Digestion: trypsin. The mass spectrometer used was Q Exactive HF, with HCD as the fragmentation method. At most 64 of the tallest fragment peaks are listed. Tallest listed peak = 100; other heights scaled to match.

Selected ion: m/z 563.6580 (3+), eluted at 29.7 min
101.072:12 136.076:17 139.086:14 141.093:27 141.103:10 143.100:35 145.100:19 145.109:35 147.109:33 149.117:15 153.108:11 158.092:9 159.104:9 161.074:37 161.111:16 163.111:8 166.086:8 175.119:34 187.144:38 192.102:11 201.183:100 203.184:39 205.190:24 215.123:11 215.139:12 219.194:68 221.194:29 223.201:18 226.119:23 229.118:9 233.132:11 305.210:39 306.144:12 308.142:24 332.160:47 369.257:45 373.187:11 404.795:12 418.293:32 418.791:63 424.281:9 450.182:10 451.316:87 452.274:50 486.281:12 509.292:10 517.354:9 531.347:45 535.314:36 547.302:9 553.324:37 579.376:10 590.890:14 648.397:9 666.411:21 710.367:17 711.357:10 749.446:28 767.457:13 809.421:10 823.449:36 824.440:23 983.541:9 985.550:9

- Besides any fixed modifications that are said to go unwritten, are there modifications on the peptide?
  Yes, report an iTRAQ 8-plex tag on the N-terminus and an iTRAQ 8-plex tag on K9.

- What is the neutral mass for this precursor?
  The neutral mass is 1687.952 Da, from (m/z − 1.00728) × 3.

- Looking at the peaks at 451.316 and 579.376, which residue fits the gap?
  The spacing comes out at 128.060. That corresponds to glutamine (Q), residue mass 128.059.

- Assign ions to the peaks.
  101.072 imm(Q)
305.210 intact tag
424.281 a1
451.316 y1
452.274 b1
535.314 b2-H2O
553.324 b2
579.376 y2
648.397 b3-H2O
666.411 b3
749.446 b4-H2O
767.457 b4
809.421 y4

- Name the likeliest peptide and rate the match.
  [iTRAQ8plex]-FTLTLDDQK[iTRAQ8plex] (almost certain)

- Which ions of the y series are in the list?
  y1, y2 and y4.